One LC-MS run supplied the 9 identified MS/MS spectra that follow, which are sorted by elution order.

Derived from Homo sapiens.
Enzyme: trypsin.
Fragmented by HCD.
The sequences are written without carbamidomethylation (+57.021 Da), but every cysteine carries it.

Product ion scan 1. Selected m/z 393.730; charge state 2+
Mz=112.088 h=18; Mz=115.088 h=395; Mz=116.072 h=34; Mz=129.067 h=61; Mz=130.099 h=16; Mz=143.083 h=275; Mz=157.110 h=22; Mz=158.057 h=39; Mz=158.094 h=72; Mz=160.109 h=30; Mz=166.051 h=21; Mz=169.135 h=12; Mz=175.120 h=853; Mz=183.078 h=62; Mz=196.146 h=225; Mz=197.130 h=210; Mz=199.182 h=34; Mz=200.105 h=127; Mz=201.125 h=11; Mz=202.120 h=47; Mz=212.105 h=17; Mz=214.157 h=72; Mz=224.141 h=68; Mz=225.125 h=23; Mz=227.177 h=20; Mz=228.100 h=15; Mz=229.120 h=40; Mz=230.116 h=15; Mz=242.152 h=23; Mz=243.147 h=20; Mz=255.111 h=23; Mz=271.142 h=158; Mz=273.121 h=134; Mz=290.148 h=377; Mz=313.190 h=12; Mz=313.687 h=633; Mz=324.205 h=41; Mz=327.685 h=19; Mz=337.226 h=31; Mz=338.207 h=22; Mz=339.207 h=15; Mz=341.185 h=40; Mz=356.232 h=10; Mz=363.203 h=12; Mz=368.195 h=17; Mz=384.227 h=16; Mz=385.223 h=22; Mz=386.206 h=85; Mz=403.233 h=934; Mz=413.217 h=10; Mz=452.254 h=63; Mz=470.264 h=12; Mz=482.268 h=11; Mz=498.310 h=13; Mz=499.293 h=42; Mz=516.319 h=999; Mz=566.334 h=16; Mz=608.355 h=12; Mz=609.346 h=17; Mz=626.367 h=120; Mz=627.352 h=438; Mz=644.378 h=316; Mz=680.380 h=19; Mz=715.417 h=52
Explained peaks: y1 +R = 175.120, y2 +D = 290.148, y3 +L = 403.233, y4 +I = 516.319, y5 +Q = 644.378, y6 +A = 715.417, b2 +AA = 143.083, b3 +Q = 271.142, b4 +I = 384.227, y1-H2O = 157.110, y1-NH3 = 158.094, y2-NH3 = 273.121, y3-H2O = 385.223, y3-NH3 = 386.206, y4-H2O = 498.310, y4-NH3 = 499.293, y5-H2O = 626.367, y5-NH3 = 627.352, y5-H2O²⁺ = 313.687, a2 = 115.088, a3 = 243.147, a4 = 356.232, IL-CO internal = 199.182, AQ internal = 200.105, LD-CO internal = 201.125, QI-CO internal = 214.157, IL internal = 227.177, LD internal = 229.120, QI internal = 242.152, AQI internal = 313.190, QILD internal = 470.264, immonium R-NH3 = 112.088
Proposed sequence: AAQILDR
Confidence: 99%
Order not fixed by the main ion series: none

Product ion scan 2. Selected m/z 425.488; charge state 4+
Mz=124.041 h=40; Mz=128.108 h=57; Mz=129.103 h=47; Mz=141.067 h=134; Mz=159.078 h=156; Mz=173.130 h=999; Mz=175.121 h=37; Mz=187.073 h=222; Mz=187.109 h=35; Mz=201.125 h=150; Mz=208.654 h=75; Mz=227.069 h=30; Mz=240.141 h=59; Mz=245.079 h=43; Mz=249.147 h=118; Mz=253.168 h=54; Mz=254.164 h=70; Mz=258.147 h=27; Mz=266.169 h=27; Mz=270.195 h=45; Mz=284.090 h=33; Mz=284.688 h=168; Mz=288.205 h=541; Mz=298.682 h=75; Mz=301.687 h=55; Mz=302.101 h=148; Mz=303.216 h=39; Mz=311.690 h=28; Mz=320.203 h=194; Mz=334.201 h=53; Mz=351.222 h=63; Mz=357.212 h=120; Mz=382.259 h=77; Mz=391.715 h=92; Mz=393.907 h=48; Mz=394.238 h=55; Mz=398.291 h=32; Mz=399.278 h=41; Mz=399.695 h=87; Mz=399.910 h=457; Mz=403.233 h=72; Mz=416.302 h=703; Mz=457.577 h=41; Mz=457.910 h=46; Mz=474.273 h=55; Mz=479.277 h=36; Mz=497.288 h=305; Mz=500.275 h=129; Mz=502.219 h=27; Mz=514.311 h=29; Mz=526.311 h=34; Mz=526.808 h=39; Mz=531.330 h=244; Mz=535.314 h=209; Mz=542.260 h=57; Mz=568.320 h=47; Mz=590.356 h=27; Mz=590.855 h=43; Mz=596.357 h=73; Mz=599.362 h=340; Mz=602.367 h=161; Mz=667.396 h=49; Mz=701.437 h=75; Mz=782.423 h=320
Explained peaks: y2 +RK = 303.216, y3 +I = 416.302, y3²⁺ = 208.654, y4 +D = 531.330, y4²⁺ = 266.169, y5 +A = 602.367, y5²⁺ = 301.687, y6 +V = 701.437, y6²⁺ = 351.222, y10²⁺ = 599.362, y10³⁺ = 399.910, y13³⁺ +GED = 500.275, b2 +SL = 201.125, b3 +G = 258.147, b5 +ED = 502.219, y1-H2O = 129.103, y3-H2O = 398.291, y3-NH3 = 399.278, y10-H2O²⁺ = 590.356, a2 = 173.130, GE-CO internal = 159.078, GE internal = 187.073, ED-H2O internal = 227.069, ED internal = 245.079, PR internal = 254.164, IR internal = 270.195, GED-H2O internal = 284.090, GED internal = 302.101, PRK internal = 382.259, DPRK internal = 497.288, PRKDV internal = 596.357, PRKDVA internal = 667.396
Proposed sequence: SLGEDPRKDVADIRK
Confidence: 99%
Order not fixed by the main ion series: S1-L2, E4-D5, P6-D9, R14-K15

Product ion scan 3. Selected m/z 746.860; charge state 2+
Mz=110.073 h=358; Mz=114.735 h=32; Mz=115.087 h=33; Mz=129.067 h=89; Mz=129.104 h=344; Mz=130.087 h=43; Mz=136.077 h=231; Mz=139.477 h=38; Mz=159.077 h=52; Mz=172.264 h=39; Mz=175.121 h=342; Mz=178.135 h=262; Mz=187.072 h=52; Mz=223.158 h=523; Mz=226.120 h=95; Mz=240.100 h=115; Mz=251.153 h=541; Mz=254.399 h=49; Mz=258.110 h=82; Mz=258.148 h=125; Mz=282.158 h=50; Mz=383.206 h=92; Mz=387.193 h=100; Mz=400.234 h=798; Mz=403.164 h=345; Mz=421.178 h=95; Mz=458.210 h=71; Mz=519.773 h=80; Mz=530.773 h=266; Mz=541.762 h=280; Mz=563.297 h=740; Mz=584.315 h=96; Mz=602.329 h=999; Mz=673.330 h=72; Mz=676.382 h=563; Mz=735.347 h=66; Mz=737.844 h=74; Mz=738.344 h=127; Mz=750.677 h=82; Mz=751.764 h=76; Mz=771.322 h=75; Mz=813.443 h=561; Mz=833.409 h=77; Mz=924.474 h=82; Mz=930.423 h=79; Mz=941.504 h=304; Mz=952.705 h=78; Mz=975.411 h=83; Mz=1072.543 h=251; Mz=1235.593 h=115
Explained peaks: y1 +R = 175.121, y3 +PQ = 400.234, y4 +Y = 563.297, y5 +L = 676.382, y6 +H = 813.443, y7 +Q = 941.504, b2 +EQ = 258.110, b7 = 930.423, y3-NH3 = 383.206, y7-NH3 = 924.474, b2-H2O = 240.100, precursor-NH3²⁺ = 738.344, HL-CO internal = 223.158, PQ internal = 226.120, HL internal = 251.153, immonium H = 110.073, immonium Y = 136.077
Proposed sequence: EQFM(ox)QHLYPQR
Confidence: 99%
Order not fixed by the main ion series: E1-Q2, F3-M4, P9-Q10

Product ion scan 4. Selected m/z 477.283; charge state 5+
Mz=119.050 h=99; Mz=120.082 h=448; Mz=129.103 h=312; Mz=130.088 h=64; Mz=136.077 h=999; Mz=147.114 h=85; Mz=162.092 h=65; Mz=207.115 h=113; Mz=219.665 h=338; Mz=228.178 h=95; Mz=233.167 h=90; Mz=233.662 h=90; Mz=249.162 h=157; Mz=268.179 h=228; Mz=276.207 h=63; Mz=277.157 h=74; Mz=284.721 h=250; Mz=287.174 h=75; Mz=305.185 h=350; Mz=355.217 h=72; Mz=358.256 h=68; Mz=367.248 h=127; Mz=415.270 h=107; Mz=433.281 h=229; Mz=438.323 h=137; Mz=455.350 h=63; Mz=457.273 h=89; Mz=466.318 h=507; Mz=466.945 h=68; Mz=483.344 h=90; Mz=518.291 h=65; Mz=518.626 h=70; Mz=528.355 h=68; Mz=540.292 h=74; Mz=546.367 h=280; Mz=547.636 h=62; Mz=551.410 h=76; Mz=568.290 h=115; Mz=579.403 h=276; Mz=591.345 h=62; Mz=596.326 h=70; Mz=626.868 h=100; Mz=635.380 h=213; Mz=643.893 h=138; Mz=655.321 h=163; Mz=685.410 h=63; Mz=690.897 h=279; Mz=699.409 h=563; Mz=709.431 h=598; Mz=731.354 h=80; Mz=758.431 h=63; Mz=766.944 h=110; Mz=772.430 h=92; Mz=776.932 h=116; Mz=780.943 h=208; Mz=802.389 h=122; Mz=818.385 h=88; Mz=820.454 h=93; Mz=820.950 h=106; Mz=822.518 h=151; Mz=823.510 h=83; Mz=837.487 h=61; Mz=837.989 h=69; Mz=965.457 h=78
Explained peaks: y1 +K = 147.114, y3 +GT = 305.185, y4 +K = 433.281, y5 +L = 546.367, y6 +Y = 709.431, y6²⁺ = 355.217, y7 +L = 822.518, y13²⁺ = 776.932, y13³⁺ = 518.291, y14²⁺ +S = 820.454, y15³⁺ +F = 596.326, b4 = 483.344, b11²⁺ = 635.380, b12²⁺ +Q = 699.409, b13²⁺ +Y = 780.943, b14²⁺ +L = 837.487, y1-H2O = 129.103, y1-NH3 = 130.088, y3-H2O = 287.174, y4-H2O = 415.270, y5-H2O = 528.355, b2-NH3 = 268.179, b3-NH3 = 367.248, b4-NH3 = 466.318, b4-H2O²⁺ = 233.167, b4-NH3²⁺ = 233.662, b5-NH3 = 579.403, b10-NH3²⁺ = 591.345, b11-NH3²⁺ = 626.868, b12-NH3²⁺ = 690.897, b13-NH3²⁺ = 772.430, a4 = 455.350, YL-CO internal = 249.162, YL internal = 277.157, PRDAQ internal = 568.290, PRDAQY internal = 731.354, immonium F = 120.082, immonium Y = 136.077, y13³⁺ 13C = 518.626, y14²⁺ 13C = 820.950, b14²⁺ 13C = 837.989
Proposed sequence: KRVVLFSPRDAQYLYLKGTK
Confidence: 99%
Order not fixed by the main ion series: K1-V4, P8-A11, G18-T19

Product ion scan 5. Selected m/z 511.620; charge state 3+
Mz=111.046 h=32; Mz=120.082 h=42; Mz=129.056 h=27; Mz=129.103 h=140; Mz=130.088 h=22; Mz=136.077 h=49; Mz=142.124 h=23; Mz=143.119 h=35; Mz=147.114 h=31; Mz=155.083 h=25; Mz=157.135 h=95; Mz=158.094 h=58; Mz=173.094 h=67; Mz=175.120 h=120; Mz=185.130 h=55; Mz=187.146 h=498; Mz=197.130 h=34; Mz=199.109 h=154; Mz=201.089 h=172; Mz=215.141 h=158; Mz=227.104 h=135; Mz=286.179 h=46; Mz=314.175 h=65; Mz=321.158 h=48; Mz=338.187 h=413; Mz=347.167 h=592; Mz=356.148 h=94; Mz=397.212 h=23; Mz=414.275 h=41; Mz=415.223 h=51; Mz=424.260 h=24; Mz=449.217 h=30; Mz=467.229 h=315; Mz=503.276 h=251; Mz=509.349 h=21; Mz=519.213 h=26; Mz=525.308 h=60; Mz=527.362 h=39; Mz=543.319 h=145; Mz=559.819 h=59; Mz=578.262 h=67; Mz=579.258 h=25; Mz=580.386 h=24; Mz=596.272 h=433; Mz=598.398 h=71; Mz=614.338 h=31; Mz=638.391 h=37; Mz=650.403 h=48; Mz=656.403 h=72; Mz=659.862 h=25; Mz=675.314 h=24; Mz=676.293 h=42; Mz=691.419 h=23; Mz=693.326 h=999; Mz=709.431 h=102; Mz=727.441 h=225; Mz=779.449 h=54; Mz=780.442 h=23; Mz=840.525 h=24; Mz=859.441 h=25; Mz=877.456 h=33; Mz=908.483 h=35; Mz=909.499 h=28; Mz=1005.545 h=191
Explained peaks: y1 +R = 175.120, y2 +Y = 338.187, y3 +E = 467.229, y4 +E = 596.272, y5 +P = 693.326, y5²⁺ = 347.167, b2 +AL = 185.130, b4 +KT = 414.275, b5 +L = 527.362, b6 +A = 598.398, b7 +E = 727.441, b8 +L = 840.525, y1-NH3 = 158.094, y2-NH3 = 321.158, y3-H2O = 449.217, y4-H2O = 578.262, y5-H2O = 675.314, y5-NH3 = 676.293, b5-H2O = 509.349, b6-H2O = 580.386, b7-H2O = 709.431, a2 = 157.135, AE-CO internal = 173.094, TL-CO internal = 187.146, TL-H2O internal = 197.130, PE-CO internal = 199.109, AE internal = 201.089, TL internal = 215.141, PE internal = 227.104, TLA internal = 286.179, LAE internal = 314.175, PEE internal = 356.148, TLAE internal = 415.223, PEEY internal = 519.213, immonium Y = 136.077
Proposed sequence: ALKTLAELPEEYR
Confidence: 99%
Order not fixed by the main ion series: A1-L2, K3-T4

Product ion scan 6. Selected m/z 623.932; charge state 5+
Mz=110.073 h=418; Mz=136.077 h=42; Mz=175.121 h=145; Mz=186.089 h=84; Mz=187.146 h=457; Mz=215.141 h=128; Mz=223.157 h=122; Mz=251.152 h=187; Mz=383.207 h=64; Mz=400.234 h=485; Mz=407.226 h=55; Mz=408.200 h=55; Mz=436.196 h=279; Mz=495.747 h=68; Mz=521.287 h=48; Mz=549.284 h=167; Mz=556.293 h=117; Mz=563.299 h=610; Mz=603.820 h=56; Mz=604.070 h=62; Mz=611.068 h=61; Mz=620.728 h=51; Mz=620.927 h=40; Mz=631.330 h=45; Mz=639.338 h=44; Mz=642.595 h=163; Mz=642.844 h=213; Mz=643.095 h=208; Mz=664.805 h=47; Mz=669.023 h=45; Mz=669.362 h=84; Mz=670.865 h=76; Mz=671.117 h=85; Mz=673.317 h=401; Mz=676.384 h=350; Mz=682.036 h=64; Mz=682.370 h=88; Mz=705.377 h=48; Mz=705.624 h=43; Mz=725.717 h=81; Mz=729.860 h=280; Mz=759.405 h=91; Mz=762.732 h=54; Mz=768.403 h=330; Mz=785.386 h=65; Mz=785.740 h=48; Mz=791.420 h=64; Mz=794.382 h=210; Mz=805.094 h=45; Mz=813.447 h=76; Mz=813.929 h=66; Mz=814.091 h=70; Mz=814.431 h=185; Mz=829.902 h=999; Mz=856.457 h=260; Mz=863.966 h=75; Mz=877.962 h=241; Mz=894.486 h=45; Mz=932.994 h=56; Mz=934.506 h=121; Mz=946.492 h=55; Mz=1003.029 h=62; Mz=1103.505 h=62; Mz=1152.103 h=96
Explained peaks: y1 +R = 175.121, y3 +PQ = 400.234, y4 +Y = 563.299, y5 +L = 676.384, y6 +H = 813.447, y6²⁺ = 407.226, y21³⁺ = 856.457, b4 = 436.196, b5 +L = 549.284, b18³⁺ = 682.036, b19³⁺ +M = 725.717, b20²⁺ +Q = 1152.103, b20³⁺ = 768.403, b21³⁺ +H = 814.091, y3-NH3 = 383.207, y11-H2O²⁺ = 729.860, a5 = 521.287, GQ internal = 186.089, HL-CO internal = 223.157, HL internal = 251.152, immonium H = 110.073, immonium Y = 136.077, b18³⁺ 13C = 682.370, b21³⁺ 13C = 814.431
Proposed sequence: (ac)-AGQHLPVPRLEGVSREQFMQHLYPQR
Confidence: 90%
Order not fixed by the main ion series: A1-H4, P6-F18, P24-Q25

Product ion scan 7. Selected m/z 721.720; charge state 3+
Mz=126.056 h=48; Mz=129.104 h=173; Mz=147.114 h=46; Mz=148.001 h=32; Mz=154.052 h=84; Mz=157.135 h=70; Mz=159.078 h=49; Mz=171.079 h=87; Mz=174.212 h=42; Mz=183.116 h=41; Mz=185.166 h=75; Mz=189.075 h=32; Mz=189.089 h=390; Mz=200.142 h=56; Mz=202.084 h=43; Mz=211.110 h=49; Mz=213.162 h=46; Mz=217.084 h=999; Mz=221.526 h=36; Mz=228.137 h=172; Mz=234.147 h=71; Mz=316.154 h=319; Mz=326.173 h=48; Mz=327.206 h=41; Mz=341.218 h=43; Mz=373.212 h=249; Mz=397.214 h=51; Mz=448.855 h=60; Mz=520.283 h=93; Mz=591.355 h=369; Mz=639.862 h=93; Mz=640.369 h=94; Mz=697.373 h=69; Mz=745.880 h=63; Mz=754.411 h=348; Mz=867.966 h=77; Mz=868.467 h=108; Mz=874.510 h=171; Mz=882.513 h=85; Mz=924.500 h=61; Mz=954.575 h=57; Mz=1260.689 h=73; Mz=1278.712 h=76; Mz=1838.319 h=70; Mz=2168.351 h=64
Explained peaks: y1 +K = 147.114, y2 +S = 234.147, y5 +PLF = 591.355, y6 +Y = 754.411, y7 +K = 882.513, y11 = 1278.712, y11²⁺ = 639.862, y15²⁺ = 867.966, y16²⁺ +L = 924.500, b2 +SE = 217.084, b3 +V = 316.154, y1-H2O = 129.104, y13-NH3²⁺ = 745.880, a2 = 189.089, VL-CO internal = 185.166, AK internal = 200.142, VL internal = 213.162, LN internal = 228.137, PDL internal = 326.173, VLN internal = 327.206, LNI internal = 341.218, PDLA internal = 397.214, y11²⁺ 13C = 640.369, y15²⁺ 13C = 868.467
Proposed sequence: SEVLNIDNPDLAKYPLFSK
Confidence: 99%
Order not fixed by the main ion series: S1-E2, N5-N8, P9-A12, P15-F17

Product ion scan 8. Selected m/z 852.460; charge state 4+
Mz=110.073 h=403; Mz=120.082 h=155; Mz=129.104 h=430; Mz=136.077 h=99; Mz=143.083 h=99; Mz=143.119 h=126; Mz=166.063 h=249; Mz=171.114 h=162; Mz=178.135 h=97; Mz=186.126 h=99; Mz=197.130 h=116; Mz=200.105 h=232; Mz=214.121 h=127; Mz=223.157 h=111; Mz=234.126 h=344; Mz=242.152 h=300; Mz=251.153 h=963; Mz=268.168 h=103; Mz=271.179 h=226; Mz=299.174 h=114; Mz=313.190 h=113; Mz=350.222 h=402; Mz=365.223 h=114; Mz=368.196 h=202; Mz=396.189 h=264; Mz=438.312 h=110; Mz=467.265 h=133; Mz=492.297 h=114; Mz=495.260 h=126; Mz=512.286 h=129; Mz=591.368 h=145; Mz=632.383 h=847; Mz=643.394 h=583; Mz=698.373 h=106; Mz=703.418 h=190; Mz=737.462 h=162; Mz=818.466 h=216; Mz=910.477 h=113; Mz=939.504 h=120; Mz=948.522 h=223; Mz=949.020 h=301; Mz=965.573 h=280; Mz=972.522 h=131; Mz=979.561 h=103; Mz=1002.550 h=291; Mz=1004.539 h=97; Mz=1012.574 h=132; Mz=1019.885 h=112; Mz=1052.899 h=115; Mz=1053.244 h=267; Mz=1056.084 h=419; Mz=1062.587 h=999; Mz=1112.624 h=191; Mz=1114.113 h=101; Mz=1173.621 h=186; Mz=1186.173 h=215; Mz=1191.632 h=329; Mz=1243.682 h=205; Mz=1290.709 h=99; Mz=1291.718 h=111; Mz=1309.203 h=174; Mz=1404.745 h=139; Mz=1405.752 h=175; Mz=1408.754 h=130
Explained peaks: y5 = 643.394, y8 +PFD = 1002.550, y15²⁺ = 948.522, y16²⁺ +K = 1012.574, y17²⁺ +S = 1056.084, y18²⁺ +I = 1112.624, y19²⁺ +F = 1186.173, y20²⁺ +D = 1243.682, y21²⁺ +M = 1309.203, y23²⁺ +AQ = 1408.754, y23³⁺ = 939.504, y24³⁺ +V = 972.522, y26³⁺ +AA = 1019.885, y27³⁺ +V = 1052.899, b2 +IH = 251.153, b3 +V = 350.222, b5 +AA = 492.297, b6 +V = 591.368, a2 = 223.157, VAA internal = 242.152, VAQ internal = 299.174, AAVA internal = 313.190, immonium H = 110.073, immonium F = 120.082, immonium Y = 136.077, y15²⁺ 13C = 949.020
Proposed sequence: IHVAAVAQMDFISKNFVYRTLPFDQLVQR
Confidence: 90%
Order not fixed by the main ion series: I1-H2, A7-Q8, N15-L21, P22-D24, Q25-R29

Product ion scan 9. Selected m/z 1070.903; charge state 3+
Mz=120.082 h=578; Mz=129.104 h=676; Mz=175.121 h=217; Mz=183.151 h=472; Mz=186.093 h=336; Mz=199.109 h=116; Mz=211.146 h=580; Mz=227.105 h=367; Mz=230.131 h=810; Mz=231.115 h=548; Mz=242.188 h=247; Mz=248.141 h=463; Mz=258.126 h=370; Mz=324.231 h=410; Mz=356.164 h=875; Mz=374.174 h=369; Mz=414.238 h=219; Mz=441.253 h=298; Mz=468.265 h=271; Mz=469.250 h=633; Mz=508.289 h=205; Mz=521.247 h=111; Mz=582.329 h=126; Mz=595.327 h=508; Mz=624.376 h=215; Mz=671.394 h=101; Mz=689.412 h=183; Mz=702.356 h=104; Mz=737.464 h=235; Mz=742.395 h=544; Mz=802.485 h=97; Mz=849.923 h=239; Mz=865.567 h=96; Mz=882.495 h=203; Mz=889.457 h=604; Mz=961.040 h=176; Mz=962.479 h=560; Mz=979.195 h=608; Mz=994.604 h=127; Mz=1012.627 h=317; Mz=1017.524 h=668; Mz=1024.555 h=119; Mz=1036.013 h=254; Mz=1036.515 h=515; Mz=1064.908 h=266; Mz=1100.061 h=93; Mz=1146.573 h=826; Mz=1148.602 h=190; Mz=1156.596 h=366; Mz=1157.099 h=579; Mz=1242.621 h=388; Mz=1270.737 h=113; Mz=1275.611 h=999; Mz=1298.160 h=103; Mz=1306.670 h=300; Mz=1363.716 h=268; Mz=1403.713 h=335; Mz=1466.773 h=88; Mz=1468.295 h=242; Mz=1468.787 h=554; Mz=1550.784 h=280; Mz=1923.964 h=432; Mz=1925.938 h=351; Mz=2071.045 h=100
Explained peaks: y1 +R = 175.121, y4 +SVF = 508.289, y5 +S = 595.327, y6 +F = 742.395, y7 +F = 889.457, y8 +Q = 1017.524, y9 +E = 1146.573, y10 +E = 1275.611, y11 +K = 1403.713, y11²⁺ = 702.356, y12 +F = 1550.784, y15 +PEF = 1923.964, y15²⁺ = 962.479, y16 +F = 2071.045, y16²⁺ = 1036.013, y17²⁺ +K = 1100.061, y18²⁺ +I = 1156.596, y20²⁺ +GD = 1242.621, y21²⁺ +K = 1306.670, y24²⁺ +PLL = 1468.295, y24³⁺ = 979.195, y21-NH3²⁺ = 1298.160, b2-H2O = 258.126, b3-NH3 = 356.164, b4-H2O = 468.265, b4-NH3 = 469.250, b5-NH3 = 582.329, b8-NH3 = 882.495, b8-H2O²⁺ = 441.253, b11-NH3 = 1270.737, b17-NH3²⁺ = 1024.555, a2 = 248.141, precursor-H2O³⁺ = 1064.908, PL-CO internal = 183.151, PE-CO internal = 199.109, PL internal = 211.146, PE internal = 227.105, LK internal = 242.188, PLL internal = 324.231, FPE internal = 374.174, LKGD internal = 414.238, FPEF internal = 521.247, PLLKGD internal = 624.376, immonium F = 120.082, y16²⁺ 13C = 1036.515, y18²⁺ 13C = 1157.099, y24²⁺ 13C = 1468.787
Proposed sequence: QFPLLKGDIKFPEFFKEEQFFSSVFR
Confidence: 99%
Order not fixed by the main ion series: Q1-F2, P3-L5, G7-D8, P12-F14, S23-F25